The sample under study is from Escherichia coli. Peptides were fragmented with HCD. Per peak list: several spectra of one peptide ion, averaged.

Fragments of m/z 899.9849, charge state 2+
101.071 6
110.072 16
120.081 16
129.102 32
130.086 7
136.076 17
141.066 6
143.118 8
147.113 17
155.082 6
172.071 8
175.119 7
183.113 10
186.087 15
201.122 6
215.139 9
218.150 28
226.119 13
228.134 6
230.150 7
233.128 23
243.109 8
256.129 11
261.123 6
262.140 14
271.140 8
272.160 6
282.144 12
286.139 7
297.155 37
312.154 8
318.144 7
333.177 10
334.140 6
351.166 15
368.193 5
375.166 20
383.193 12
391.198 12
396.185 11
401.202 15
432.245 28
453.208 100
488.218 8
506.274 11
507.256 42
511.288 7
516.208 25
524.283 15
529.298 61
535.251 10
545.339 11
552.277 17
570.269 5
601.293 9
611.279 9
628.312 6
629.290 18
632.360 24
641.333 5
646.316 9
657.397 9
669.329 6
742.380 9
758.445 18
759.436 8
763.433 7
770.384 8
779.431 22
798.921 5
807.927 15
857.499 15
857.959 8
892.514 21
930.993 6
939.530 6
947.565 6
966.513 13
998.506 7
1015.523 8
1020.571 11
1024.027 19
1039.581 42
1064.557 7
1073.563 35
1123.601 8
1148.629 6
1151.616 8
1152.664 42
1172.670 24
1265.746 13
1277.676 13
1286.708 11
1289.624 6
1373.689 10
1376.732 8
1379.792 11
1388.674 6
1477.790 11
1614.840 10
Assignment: TGPYN[Deamidated]LLFLFSIGIDK (confidence 99%)
PTMs: deamidation on N5; Calculated mass: 1797.9553 Da
Annotated peaks: 1039.581 -> y_9, 1152.664 -> y_10, 129.102 -> y_1-H2O, 432.245 -> y_4, 516.208 -> b_5-H2O, 632.360 -> y_6, 779.431 -> y_7, 892.514 -> y_8, 629.290 -> b_6-H2O, 136.076 -> Imm-Y, 147.113 -> y_1, 120.081 -> Imm-F, 262.140 -> y_2, 1265.746 -> y_11, 256.129 -> b_3, 742.380 -> b_7-H2O, 511.288 -> y_9-H2O++, 130.086 -> y_1-NH3, 318.144 -> GPY internal, 286.139 -> GID internal, 228.134 -> a_3, 141.066 -> b_2-H2O